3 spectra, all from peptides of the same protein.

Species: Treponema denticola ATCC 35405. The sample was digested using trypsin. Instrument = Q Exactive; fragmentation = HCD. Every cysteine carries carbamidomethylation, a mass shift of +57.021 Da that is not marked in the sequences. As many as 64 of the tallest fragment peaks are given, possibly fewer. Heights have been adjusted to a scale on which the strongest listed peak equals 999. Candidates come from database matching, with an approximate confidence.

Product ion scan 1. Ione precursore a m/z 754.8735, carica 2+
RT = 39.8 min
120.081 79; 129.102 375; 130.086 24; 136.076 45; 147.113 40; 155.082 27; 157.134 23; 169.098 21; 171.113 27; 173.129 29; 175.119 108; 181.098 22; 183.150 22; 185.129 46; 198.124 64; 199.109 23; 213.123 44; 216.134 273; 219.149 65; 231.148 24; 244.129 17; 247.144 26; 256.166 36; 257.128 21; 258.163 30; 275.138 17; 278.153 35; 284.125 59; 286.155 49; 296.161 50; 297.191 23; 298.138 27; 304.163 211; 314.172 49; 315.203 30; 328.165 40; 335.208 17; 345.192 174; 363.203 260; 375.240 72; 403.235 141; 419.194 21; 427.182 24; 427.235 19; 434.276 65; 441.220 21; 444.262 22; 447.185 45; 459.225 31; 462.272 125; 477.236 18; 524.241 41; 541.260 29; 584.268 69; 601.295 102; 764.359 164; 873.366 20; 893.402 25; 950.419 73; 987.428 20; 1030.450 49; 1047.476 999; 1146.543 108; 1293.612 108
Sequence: SKFVPGEYPAEER (almost certain)
Marked peaks: 175.119 [y1], 304.163 [y2], 601.295 [y5], 764.359 [y6], 893.402 [y7], 950.419 [y8], 1047.476 [y9], 524.241 [y9(2+)], 1146.543 [y10], 1293.612 [y11], 216.134 [b2], 363.203 [b3], 462.272 [b4], 584.268 [y5-NH3], 1030.450 [y9-NH3], 198.124 [b2-H2O], 199.109 [b2-NH3], 345.192 [b3-H2O], 444.262 [b4-H2O], 335.208 [a3], 434.276 [a4], 155.082 [int. PG], 169.098 [int. PA], 219.149 [int. FV-CO], 247.144 [int. FV], 284.125 [int. PGE], 298.138 [int. PAE], 375.240 [int. KFV], 427.182 [int. PAEE], 447.185 [int. PGEY], 120.081 [F immonium], 136.076 [Y immonium]

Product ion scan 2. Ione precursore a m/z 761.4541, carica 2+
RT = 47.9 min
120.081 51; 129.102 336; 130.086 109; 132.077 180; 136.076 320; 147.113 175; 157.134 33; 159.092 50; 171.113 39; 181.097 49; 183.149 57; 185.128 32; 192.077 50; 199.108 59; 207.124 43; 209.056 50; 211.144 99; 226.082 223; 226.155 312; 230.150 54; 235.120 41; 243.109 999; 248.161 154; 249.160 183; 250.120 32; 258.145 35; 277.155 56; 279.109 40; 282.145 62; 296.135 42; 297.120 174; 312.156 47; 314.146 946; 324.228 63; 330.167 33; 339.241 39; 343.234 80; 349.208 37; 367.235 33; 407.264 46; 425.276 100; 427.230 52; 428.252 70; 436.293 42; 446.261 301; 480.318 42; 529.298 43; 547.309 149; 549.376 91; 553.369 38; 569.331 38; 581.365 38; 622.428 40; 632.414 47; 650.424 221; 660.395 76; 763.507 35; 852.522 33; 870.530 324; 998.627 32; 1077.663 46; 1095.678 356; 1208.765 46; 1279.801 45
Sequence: NQALPKPIITPTTK (almost certain)
Marked peaks: 147.113 [y1], 248.161 [y2], 349.208 [y3], 446.261 [y4], 547.309 [y5], 660.395 [y6], 870.530 [y8], 998.627 [y9], 1095.678 [y10], 1208.765 [y11], 1279.801 [y12], 243.109 [b2], 314.146 [b3], 427.230 [b4], 129.102 [y1-H2O], 130.086 [y1-NH3], 230.150 [y2-H2O], 428.252 [y4-H2O], 529.298 [y5-H2O], 852.522 [y8-H2O], 1077.663 [y10-H2O], 226.082 [b2-NH3], 296.135 [b3-H2O], 297.120 [b3-NH3], 157.134 [int. AL-CO], 171.113 [int. TP-CO], 181.097 [int. TP-H2O], 183.149 [int. LP-CO], 185.128 [int. AL], 199.108 [int. TP], 211.144 [int. LP], 226.155 [int. PK], 324.228 [int. PII], 339.241 [int. LPK], 425.276 [int. PIIT], 436.293 [int. LPKP], 549.376 [int. PKPII], 650.424 [int. PKPIIT]

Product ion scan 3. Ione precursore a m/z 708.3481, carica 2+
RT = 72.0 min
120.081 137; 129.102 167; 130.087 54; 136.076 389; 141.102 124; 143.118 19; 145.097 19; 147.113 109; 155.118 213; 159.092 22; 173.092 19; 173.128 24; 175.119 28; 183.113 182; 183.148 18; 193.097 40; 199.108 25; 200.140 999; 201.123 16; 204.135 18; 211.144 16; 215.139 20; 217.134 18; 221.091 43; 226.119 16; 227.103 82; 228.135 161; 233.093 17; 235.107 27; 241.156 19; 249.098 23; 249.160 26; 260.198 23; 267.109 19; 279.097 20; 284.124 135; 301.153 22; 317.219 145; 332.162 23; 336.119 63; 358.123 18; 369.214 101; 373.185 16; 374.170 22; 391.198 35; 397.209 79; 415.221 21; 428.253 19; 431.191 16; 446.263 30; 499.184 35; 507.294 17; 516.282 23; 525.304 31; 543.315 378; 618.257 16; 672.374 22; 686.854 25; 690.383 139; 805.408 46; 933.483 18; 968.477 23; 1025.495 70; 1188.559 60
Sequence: NIYGYDFPEGLK (almost certain)
Marked peaks: 147.113 [y1], 260.198 [y2], 317.219 [y3], 446.263 [y4], 543.315 [y5], 690.383 [y6], 805.408 [y7], 968.477 [y8], 1025.495 [y9], 1188.559 [y10], 228.135 [b2], 391.198 [b3], 129.102 [y1-H2O], 130.087 [y1-NH3], 428.253 [y4-H2O], 525.304 [y5-H2O], 672.374 [y6-H2O], 373.185 [b3-H2O], 374.170 [b3-NH3], 431.191 [b4-NH3], 200.140 [a2], 193.097 [int. YG-CO], 199.108 [int. PE-CO], 221.091 [int. YG], 227.103 [int. PE], 279.097 [int. YD], 284.124 [int. PEG], 336.119 [int. GYD], 397.209 [int. PEGL], 499.184 [int. YGYD], 120.081 [F immonium], 136.076 [Y immonium]

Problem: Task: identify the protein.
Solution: Phosphoribosylaminoimidazole-succinocarboxamide synthase (purC, Q73PW0).

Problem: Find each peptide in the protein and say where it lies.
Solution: NIYGYDFPEGLK (123-134), NQALPKPIITPTTK (136-149), SKFVPGEYPAEER (293-305).

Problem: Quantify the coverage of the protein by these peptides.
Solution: Of 316 residues, they cover 39 (12%).